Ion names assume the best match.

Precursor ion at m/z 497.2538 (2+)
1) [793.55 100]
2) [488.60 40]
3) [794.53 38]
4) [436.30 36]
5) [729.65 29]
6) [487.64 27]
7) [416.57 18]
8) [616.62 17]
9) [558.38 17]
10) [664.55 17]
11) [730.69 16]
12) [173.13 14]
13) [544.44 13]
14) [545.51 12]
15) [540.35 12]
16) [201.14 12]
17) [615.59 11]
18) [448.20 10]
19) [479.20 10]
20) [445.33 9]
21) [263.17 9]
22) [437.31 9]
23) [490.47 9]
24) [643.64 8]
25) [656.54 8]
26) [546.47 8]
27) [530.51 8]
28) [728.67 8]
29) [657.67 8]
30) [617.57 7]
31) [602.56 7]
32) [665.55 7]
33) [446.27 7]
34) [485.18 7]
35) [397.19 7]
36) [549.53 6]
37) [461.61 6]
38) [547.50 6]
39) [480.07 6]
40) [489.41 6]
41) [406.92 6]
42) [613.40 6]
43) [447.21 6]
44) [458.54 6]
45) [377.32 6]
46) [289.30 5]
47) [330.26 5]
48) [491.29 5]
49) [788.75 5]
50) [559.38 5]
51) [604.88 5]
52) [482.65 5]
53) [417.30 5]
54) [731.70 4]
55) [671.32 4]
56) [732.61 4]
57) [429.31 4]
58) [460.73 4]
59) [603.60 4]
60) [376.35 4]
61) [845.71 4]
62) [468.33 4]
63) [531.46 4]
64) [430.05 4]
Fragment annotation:
289.30  y2
436.30  y3
549.53  y4
664.55  y5
793.55  y6
201.14  b2
330.26  b3
445.33  b4
558.38  b5
540.35  b5-H2O
173.13  a2
488.60  precursor-H2O 2+
437.31  y3 iso1
559.38  b5 iso1
665.55  y5 iso1
794.53  y6 iso1
Best match: SIEDIFNR - secure
Mods: none
Calculated mass: 992.4927 Da
Precursor error: +0.3 ppm
Matched intensity: 46%
Precursor neutral mass: 992.493 Da

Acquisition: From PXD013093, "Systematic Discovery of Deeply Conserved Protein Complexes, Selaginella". This sample is of Selaginella moellendorffii origin. Sample details: run type: fraction series; material: green tissue; extract: native protein extract, size exclusion chromatography; fraction: SEC fraction 05. Digestion enzyme: trypsin. Analysis was carried out on Orbitrap Fusion Lumos. Fragment masses are of low resolution, good to about 0.5 m/z.